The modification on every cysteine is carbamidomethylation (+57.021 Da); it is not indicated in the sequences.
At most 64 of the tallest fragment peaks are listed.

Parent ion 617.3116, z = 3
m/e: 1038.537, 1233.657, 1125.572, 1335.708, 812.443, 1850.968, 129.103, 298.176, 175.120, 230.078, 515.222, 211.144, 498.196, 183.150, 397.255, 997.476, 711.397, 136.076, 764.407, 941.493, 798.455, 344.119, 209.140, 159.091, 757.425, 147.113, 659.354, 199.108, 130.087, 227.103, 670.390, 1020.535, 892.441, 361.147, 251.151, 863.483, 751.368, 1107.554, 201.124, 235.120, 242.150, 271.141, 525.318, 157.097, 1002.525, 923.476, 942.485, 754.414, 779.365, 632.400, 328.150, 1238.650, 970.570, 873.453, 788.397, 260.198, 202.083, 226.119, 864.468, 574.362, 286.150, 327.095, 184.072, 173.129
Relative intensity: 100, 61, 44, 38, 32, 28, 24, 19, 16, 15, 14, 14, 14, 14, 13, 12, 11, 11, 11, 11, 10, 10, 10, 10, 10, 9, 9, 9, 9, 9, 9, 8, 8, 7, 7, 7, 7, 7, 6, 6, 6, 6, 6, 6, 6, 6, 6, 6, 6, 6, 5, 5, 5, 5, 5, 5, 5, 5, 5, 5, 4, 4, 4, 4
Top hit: NDNK(carb)PLSPETWQHLK
How sure: very likely, 90%
Other possibilities: none found
Modifications: carbamylation on K4; Molecular formula: C81H124N24O26; Precursor error: +0.6 ppm; Bonds covered: 13 of 14; Neutral mass: 1848.913 Da; Order not fixed by the main ion series: N1-D2
What each peak is: y1 at 147.113; y2 at 260.198; y3 at 397.255; y4 at 525.318; y5 at 711.397; y6 at 812.443; y7 at 941.493; y8 at 1038.537; y9 at 1125.572; y10 at 1238.650; y11 at 1335.708; b2 at 230.078; b3 at 344.119; b4 at 515.222; y1-H2O at 129.103; y1-NH3 at 130.087; y7-H2O at 923.476; y8-H2O at 1020.535; y9-H2O at 1107.554; y11-H2O++ at 659.354; b3-NH3 at 327.095; b4-NH3 at 498.196; a2 at 202.083; LS-CO internal at 173.129; PL-CO internal at 183.150; PE-CO internal at 199.108; LS internal at 201.124; PL internal at 211.144; PE internal at 227.103; HL internal at 251.151; NK(carb) internal at 286.150; PLS internal at 298.176; PET internal at 328.150; imm(W) at 159.091; y7 isotope at 942.485

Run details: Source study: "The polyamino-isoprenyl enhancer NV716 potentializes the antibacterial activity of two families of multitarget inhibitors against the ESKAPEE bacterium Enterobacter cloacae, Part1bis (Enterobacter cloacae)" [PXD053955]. Sample: Enterobacter cloacae. Sample conditions: strain: ATCC 23355; material: cell lysate; extract: streptavidin enrichment of click-labelled proteins. Cleaved with trypsin. Spectra from Q Exactive Plus. Fragments with a clear isotope pattern were recalculated as singly charged ions.